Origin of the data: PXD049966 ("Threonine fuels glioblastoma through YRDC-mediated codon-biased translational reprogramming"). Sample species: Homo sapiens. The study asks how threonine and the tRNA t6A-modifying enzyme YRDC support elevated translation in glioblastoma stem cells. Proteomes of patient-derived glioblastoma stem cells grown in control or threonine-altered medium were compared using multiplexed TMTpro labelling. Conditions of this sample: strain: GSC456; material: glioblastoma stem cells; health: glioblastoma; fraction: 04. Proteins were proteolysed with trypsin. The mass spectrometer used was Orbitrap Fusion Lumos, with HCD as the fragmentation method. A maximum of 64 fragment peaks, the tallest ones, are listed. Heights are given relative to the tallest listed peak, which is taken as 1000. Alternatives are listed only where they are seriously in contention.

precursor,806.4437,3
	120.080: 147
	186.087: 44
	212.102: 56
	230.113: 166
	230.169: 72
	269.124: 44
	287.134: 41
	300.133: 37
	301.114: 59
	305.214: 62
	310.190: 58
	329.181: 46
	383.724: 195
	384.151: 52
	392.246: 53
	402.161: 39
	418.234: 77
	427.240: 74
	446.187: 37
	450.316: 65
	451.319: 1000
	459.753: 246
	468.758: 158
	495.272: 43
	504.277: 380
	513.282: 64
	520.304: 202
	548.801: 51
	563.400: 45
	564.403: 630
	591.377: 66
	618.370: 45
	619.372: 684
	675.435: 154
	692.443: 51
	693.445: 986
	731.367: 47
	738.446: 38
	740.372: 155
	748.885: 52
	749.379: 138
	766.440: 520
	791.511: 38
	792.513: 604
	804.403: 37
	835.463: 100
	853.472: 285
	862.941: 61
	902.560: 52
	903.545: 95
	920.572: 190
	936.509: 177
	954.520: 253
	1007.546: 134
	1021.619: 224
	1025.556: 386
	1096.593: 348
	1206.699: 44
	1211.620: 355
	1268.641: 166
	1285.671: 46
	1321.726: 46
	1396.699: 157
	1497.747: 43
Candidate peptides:
1. [TMTpro]-SQVFSTAADGQTQVEIK[TMTpro] (prob. 0.99)
Modified residues: a TMTpro tag on the N-terminus and a TMTpro tag on K17 | Precursor error: -0.1 ppm | Explained intensity: 79% | Cleavages seen: 16 of 16 | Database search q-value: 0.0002 | Organism: Homo sapiens | Observed mass: 2416.309 Da | Order not shown by the fragments: none
Peak assignments:
y1: 451.319
y2: 564.403
y3: 693.445
y4: 792.513
y5: 920.572
y6: 1021.619
y8: 1206.699
y9: 1321.726
b1: 392.246
b2: 520.304
b3: 619.372
b4: 766.440
b5: 853.472
b6: 954.520
b7: 1025.556
b8: 1096.593
b9: 1211.620
b10: 1268.641
b11: 1396.699
b12: 1497.747
y3-H2O: 675.435
y5-H2O: 902.560
y5-NH3: 903.545
b5-H2O: 835.463
b6-H2O: 936.509
b7-H2O: 1007.546
a3: 591.377
a4: 738.446
int GQ: 186.087
int QT-H2O: 212.102
int QT: 230.113
int GQT-H2O: 269.124
int GQT: 287.134
int DGQ: 301.114
int TQV: 329.181
int DGQT: 402.161
imm F: 120.080
tag ion: 305.214